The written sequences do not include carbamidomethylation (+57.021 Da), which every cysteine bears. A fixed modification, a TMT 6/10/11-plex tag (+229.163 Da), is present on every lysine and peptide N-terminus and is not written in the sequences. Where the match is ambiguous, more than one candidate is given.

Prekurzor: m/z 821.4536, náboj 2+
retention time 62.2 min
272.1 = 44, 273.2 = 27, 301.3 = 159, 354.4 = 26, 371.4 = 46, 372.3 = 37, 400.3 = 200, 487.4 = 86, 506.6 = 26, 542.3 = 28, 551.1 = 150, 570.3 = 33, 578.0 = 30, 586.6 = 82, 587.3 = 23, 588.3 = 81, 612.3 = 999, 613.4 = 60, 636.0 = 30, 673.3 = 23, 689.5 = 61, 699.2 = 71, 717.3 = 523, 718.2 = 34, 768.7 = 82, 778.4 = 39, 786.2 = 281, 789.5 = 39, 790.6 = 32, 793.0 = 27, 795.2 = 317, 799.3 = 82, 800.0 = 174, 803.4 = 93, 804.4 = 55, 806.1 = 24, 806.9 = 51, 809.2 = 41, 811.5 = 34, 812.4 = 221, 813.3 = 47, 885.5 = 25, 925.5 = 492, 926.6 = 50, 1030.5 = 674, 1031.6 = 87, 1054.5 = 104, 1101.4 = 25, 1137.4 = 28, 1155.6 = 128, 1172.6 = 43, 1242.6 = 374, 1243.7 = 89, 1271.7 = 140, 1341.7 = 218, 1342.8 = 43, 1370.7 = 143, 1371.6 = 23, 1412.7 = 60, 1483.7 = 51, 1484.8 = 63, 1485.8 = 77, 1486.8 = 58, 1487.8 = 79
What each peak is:
y2	272.1
b1	301.3
b2	400.3
b3	487.4
b4-H2O	570.3
b4	588.3
y6	612.3
y6+i	613.4
a5	689.5
b5-H2O	699.2
b5	717.3
b5+i	718.2
precursor-H2O^2	812.4
y9	925.5
y9+i	926.6
b8	1030.5
b8+i	1031.6
y10	1054.5
b9	1101.4
y11	1155.6
b10	1172.6
y12	1242.6
y12+i	1243.7
b11	1271.7
y13	1341.7
b12	1370.7
b12+i	1371.6
Interpretation: AVSTEPTDAAVVPR
Certainty: 99%
Calculated mass: 1640.8936 Da
Mass error: -0.6 ppm
Matched intensity: 68%
Bond coverage: 10 of 13
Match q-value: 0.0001
Source protein: SPARC-like protein 1 (Sparcl1, P70663)
Protein positions: 314-327
Taxon: Mus musculus
Measured neutral mass: 1640.893 Da

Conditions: Organism of origin: Mus musculus. Digest: trypsin. MS/MS fragmentation: CID. The fragment scans are low resolution (about ±0.5 m/z).